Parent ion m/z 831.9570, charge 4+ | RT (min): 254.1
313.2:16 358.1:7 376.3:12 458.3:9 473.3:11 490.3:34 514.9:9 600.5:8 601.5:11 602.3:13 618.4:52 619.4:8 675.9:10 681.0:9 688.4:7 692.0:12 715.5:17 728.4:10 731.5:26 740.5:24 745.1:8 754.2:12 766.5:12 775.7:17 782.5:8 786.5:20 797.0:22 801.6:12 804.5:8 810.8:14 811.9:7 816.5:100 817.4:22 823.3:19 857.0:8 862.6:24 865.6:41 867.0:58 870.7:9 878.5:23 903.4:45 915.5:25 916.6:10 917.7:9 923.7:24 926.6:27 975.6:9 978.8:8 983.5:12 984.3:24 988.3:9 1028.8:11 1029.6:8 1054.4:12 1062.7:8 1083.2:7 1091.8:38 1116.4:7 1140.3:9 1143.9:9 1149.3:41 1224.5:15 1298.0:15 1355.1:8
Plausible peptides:
1) [TMT6plex]-LASTLAELDGC[Carbamidomethyl]LQMLEDK[TMT6plex]FLQNK[TMT6plex] [99%]
Formula: C138[13C]12H249N32[15N]3O44S2; Share of listed intensity explained: 55%; Cleavages seen: 17 of 22; Protein match: glutathione transferase (Gstt3, A0A8I6GKZ0); Residues: 190-212; Stretches of unproven order: L1-T4, G10-C11, D17-K18
Interpreted peaks: 376.3 -> y1+; 490.3 -> y2+; 618.4 -> y3+; 731.5 -> y4+; 878.5 -> y5+; 675.9 -> y7++; 740.5 -> y8++; 797.0 -> y9++; 862.6 -> y10++; 926.6 -> y11++; 983.5 -> y12++; 1091.8 -> y14++; 1149.3 -> y15++; 766.5 -> y15+++; 804.5 -> y16+++; 602.3 -> b4+; 715.5 -> b5+; 786.5 -> b6+; 915.5 -> b7+; 681.0 -> b11++; 801.6 -> b13++; 867.0 -> b14++; 923.7 -> b15++; 988.3 -> b16++; 1224.5 -> b18++; 1298.0 -> b19++; 473.3 -> y2-NH3+ or a3+; 728.4 -> b12-H2O++ or y14+++; 619.4 -> y3+ isotope; 916.6 -> b7+ isotope

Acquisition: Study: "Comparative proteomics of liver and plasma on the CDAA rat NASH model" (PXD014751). Organism of origin: Rattus norvegicus. Recorded for this sample: strain: Han Wistar (RjHan:WI); time: 12 weeks on diet; diet: CDAA and CSAA animals mixed in one TMT plex. Protein digestion was performed with trypsin. These are CID spectra acquired on Orbitrap Fusion Lumos. The fragment scans are low resolution (about ±0.5 m/z).